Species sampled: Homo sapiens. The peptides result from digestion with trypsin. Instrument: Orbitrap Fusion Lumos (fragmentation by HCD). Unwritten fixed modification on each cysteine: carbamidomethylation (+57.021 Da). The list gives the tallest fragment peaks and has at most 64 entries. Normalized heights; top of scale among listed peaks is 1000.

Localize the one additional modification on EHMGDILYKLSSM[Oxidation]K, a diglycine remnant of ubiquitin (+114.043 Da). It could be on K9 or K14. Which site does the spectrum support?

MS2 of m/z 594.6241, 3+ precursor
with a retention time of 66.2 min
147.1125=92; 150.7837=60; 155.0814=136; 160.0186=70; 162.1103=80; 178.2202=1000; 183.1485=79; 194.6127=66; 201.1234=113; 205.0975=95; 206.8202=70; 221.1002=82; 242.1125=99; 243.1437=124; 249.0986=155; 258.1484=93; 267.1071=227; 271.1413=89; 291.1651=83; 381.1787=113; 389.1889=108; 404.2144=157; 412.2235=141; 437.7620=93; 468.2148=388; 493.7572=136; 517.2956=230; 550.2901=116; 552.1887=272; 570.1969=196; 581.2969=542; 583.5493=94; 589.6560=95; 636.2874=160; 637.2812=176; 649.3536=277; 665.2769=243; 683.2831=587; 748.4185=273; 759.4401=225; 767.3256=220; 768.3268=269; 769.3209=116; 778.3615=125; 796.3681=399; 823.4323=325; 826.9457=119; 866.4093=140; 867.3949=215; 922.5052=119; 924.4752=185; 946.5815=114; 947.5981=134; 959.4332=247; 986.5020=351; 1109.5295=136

EHMGDILYK[GG]LSSM[Oxidation]K, with K9 as the site. Fits K9, not K14: y3 at 381.1787, y4 at 468.2148 and y5 at 581.2969.

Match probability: 99%
Peaks accounted for:
mz,ion
147.1125,y1
201.1234,internal LS
249.0986,b2-H2O
267.1071,b2
381.1787,y3
404.2144,y4-CH4SO
412.2235,y6²⁺
468.2148,y4
493.7572,y7²⁺
517.2956,y5-CH4SO
550.2901,y8²⁺
552.1887,b5-H2O
570.1969,b5
581.2969,y5
665.2769,b6-H2O
683.2831,b6
759.4401,y6-CH4SO
778.3615,b7-H2O
796.3681,b7
823.4323,y6
922.5052,y7-CH4SO
959.4332,b8
986.5020,y7